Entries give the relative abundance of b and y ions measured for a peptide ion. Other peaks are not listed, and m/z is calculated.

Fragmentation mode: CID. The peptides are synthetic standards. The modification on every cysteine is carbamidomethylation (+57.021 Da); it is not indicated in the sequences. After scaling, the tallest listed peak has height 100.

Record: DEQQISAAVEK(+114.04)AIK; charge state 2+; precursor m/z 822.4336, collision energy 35
> 245.077:3 "b_2"
> 260.197:2 "y_2"
> 331.234:4 "y_3"
> 373.135:8 "b_3"
> 501.194:16 "b_4"
> 515.798:2 "y_9++"
> 572.340:1 "y_10++"
> 573.372:11 "y_4"
> 614.278:25 "b_5"
> 636.370:5 "y_11++"
> 657.320:3 "b_11++"
> 692.839:5 "b_12++"
> 700.399:8 "y_12++"
> 701.310:9 "b_6"
> 702.414:22 "y_5"
> 749.381:4 "b_13++"
> 764.920:39 "y_13++"
> 772.347:7 "b_7"
> 801.483:22 "y_6"
> 843.384:8 "b_8"
> 872.520:30 "y_7"
> 942.453:8 "b_9"
> 943.557:21 "y_8"
> 1030.589:100 "y_9"
> 1071.495:3 "b_10"
> 1143.673:24 "y_10"
> 1271.732:6 "y_11"
> 1313.633:3 "b_11"
> 1384.670:3 "b_12"
> 1399.790:2 "y_12"
> 1497.754:9 "b_13"

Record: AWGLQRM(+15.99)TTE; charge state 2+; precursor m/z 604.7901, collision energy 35
> 249.108:20 "y_2"
> 258.124:33 "b_2"
> 315.145:24 "b_3"
> 327.150:1 "y_5++"
> 350.156:5 "y_3"
> 356.698:2 "b_6++"
> 391.179:3 "y_6++"
> 428.229:15 "b_4"
> 430.216:5 "b_7++"
> 447.721:3 "y_7++"
> 476.232:15 "y_8++"
> 480.740:11 "b_8++"
> 497.191:6 "y_4"
> 531.263:74 "b_9++"
> 556.288:21 "b_5"
> 569.271:27 "y_9++"
> 653.292:33 "y_5"
> 712.389:14 "b_6"
> 781.351:52 "y_6"
> 859.424:19 "b_7"
> 894.435:12 "y_7"
> 951.456:100 "y_8"
> 960.472:40 "b_8"
> 1061.520:11 "b_9"

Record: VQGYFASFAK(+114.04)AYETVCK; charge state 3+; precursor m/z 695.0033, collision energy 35
> 228.134:8 "b_2"
> 285.156:3 "b_3"
> 307.143:4 "y_2"
> 406.212:3 "y_3"
> 448.219:2 "b_4"
> 507.260:8 "y_4"
> 556.774:7 "y_8++"
> 592.292:5 "y_9++"
> 595.287:2 "b_5"
> 607.304:2 "b_10++"
> 636.302:11 "y_5"
> 666.325:8 "b_6"
> 709.343:4 "y_11++"
> 744.861:9 "y_12++"
> 753.357:3 "b_7"
> 788.875:1 "b_13++"
> 799.365:15 "y_6"
> 818.395:16 "y_13++"
> 839.399:2 "b_14++"
> 870.403:14 "y_7"
> 900.425:16 "b_8"
> 928.438:100 "y_15++"
> 968.949:2 "b_16++"
> 971.462:3 "b_9"
> 992.467:4 "y_16++"
> 1112.541:3 "y_8"
> 1183.578:3 "y_9"
> 1330.646:1 "y_10"
> 1417.678:2 "y_11"

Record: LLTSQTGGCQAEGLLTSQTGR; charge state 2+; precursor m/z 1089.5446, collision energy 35
> 333.188:7 "y_3"
> 415.255:4 "b_4"
> 461.247:13 "y_4"
> 531.283:6 "y_10++"
> 543.314:11 "b_5"
> 548.279:48 "y_5"
> 644.361:7 "b_6"
> 649.326:96 "y_6"
> 701.383:4 "b_7"
> 739.357:3 "y_14++"
> 758.404:6 "b_8"
> 762.410:94 "y_7"
> 818.391:4 "y_16++"
> 875.495:17 "y_8"
> 882.421:17 "y_17++"
> 918.435:13 "b_9"
> 925.937:32 "y_18++"
> 932.516:100 "y_9"
> 976.461:44 "y_19++"
> 1033.003:10 "y_20++"
> 1046.494:30 "b_10"
> 1061.559:93 "y_10"
> 1117.531:15 "b_11"
> 1132.596:52 "y_11"
> 1246.573:37 "b_12"
> 1260.654:23 "y_12"
> 1303.595:17 "b_13"
> 1416.679:35 "b_14"
> 1420.685:24 "y_13"
> 1477.706:23 "y_14"
> 1529.763:28 "b_15"
> 1534.728:49 "y_15"
> 1630.811:15 "b_16"
> 1635.776:35 "y_16"
> 1717.843:4 "b_17"
> 1763.834:3 "y_17"
> 1845.901:8 "b_18"
> 1946.949:6 "b_19"

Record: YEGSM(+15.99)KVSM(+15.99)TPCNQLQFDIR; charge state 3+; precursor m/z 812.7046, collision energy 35
> 288.203:43 "y_2"
> 293.113:11 "b_2"
> 339.682:1 "y_5++"
> 350.135:2 "b_3"
> 396.224:2 "y_6++"
> 403.230:16 "y_3"
> 437.167:3 "b_4"
> 517.275:1 "y_8++"
> 523.220:1 "b_9++"
> 550.298:36 "y_4"
> 573.744:5 "b_10++"
> 584.202:4 "b_5"
> 597.290:3 "y_9++"
> 622.270:2 "b_11++"
> 645.817:100 "y_10++"
> 678.357:47 "y_5"
> 696.340:37 "y_11++"
> 702.286:4 "b_12++"
> 712.297:9 "b_6"
> 759.307:11 "b_13++"
> 769.858:11 "y_12++"
> 791.441:59 "y_6"
> 823.336:5 "b_14++"
> 862.908:7 "y_14++"
> 879.878:22 "b_15++"
> 898.398:10 "b_8"
> 919.500:15 "y_7"
> 926.956:10 "y_15++"
> 943.908:25 "b_16++"
> 1000.474:9 "y_16++"
> 1017.442:11 "b_17++"
> 1033.542:13 "y_8"
> 1043.990:6 "y_17++"
> 1045.433:16 "b_9"
> 1072.500:75 "y_18++"
> 1074.955:63 "b_18++"
> 1131.497:14 "b_19++"
> 1137.022:2 "y_19++"
> 1146.481:43 "b_10"
> 1193.573:7 "y_9"
> 1290.626:23 "y_10"
> 1391.674:4 "y_11"
> 1403.564:1 "b_12"

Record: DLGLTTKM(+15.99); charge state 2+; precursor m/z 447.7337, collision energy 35
> 166.053:21 "y_1"
> 229.118:36 "b_2"
> 286.140:32 "b_3"
> 294.148:6 "y_2"
> 333.678:9 "y_6++"
> 365.211:1 "b_7++"
> 390.220:6 "y_7++"
> 395.196:20 "y_3"
> 399.224:49 "b_4"
> 496.244:98 "y_4"
> 500.271:13 "b_5"
> 601.319:6 "b_6"
> 609.328:12 "y_5"
> 666.349:100 "y_6"
> 729.414:29 "b_7"

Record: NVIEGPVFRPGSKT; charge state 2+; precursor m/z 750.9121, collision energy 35
> 214.119:3 "b_2"
> 327.203:21 "b_3"
> 456.245:11 "b_4"
> 489.267:22 "y_5"
> 494.782:3 "y_9++"
> 513.267:5 "b_5"
> 523.293:21 "y_10++"
> 587.814:19 "y_11++"
> 610.320:1 "b_6"
> 627.336:3 "b_12++"
> 644.356:83 "y_12++"
> 645.368:26 "y_6"
> 691.383:20 "b_13++"
> 693.891:14 "y_13++"
> 709.388:4 "b_7"
> 792.436:23 "y_7"
> 856.456:5 "b_8"
> 891.505:3 "y_8"
> 988.557:62 "y_9"
> 1012.557:34 "b_9"
> 1045.579:100 "y_10"
> 1174.621:63 "y_11"
> 1253.664:3 "b_12"
> 1287.706:23 "y_12"

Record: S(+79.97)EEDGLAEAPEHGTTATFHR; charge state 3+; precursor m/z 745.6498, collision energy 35
> 280.651:2 "y_4++"
> 297.048:3 "b_2"
> 312.178:3 "y_2"
> 316.169:4 "y_5++"
> 366.693:2 "y_6++"
> 417.217:1 "y_7++"
> 426.091:9 "b_3"
> 459.246:3 "y_3"
> 514.257:10 "y_9++"
> 541.118:8 "b_4"
> 560.294:11 "y_4"
> 578.778:6 "y_10++"
> 598.139:7 "b_5"
> 627.305:73 "y_11++"
> 631.331:17 "y_5"
> 662.823:100 "y_12++"
> 673.251:34 "b_12++"
> 701.762:12 "b_13++"
> 711.223:9 "b_6"
> 727.345:94 "y_13++"
> 732.379:9 "y_6"
> 752.285:1 "b_14++"
> 762.863:84 "y_14++"
> 782.260:7 "b_7"
> 802.809:4 "b_15++"
> 819.405:31 "y_15++"
> 833.426:5 "y_7"
> 838.328:3 "b_16++"
> 847.916:58 "y_16++"
> 888.852:24 "b_17++"
> 890.448:6 "y_8"
> 905.429:49 "y_17++"
> 911.303:8 "b_8"
> 962.386:4 "b_18++"
> 969.951:24 "y_18++"
> 982.340:7 "b_9"
> 1027.507:4 "y_9"
> 1030.915:6 "b_19++"
> 1034.472:3 "y_19++"
> 1079.393:1 "b_10"
> 1156.549:1 "y_10"
> 1253.602:1 "y_11"
> 1345.494:2 "b_12"

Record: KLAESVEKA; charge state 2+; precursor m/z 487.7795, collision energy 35
> 218.150:22 "y_2"
> 221.637:5 "b_4++"
> 242.186:10 "b_2"
> 313.223:5 "b_3"
> 314.687:3 "b_6++"
> 347.193:8 "y_3"
> 379.208:2 "b_7++"
> 442.266:14 "b_4"
> 443.256:24 "b_8++"
> 446.261:5 "y_4"
> 529.298:3 "b_5"
> 533.293:25 "y_5"
> 628.366:29 "b_6"
> 662.336:17 "y_6"
> 733.373:95 "y_7"
> 757.409:100 "b_7"
> 846.457:86 "y_8"
> 885.504:5 "b_8"